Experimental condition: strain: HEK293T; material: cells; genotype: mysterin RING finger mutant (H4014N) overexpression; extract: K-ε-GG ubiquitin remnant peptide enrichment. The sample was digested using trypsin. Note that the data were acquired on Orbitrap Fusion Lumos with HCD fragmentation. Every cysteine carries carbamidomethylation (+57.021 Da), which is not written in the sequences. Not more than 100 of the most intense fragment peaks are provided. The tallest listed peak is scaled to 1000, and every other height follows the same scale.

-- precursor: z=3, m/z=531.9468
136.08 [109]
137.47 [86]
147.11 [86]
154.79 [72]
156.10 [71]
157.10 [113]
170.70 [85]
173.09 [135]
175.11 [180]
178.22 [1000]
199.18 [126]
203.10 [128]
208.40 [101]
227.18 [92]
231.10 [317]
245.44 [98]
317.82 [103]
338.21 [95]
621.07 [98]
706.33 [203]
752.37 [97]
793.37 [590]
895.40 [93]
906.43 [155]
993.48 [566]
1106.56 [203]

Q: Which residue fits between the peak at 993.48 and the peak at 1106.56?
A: Spacing 113.08 -> leucine or isoleucine (L/I), residue mass 113.08.

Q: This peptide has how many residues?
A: Peptide length = 13 residues.

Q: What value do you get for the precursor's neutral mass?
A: Result 1592.819 Da; calc: (m/z − 1.00728) × 3.

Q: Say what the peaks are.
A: y4 (706.33), y5 +S (793.37), y6 +L (906.43), y7 +S (993.48), y8 +I (1106.56), b2 +TT (203.10), a2 (175.11), internal-TA (173.09), internal-LI-CO (199.18), internal-LI (227.18)

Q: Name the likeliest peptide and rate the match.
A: TTTALISLSCEK[GG]R - almost certain, 99%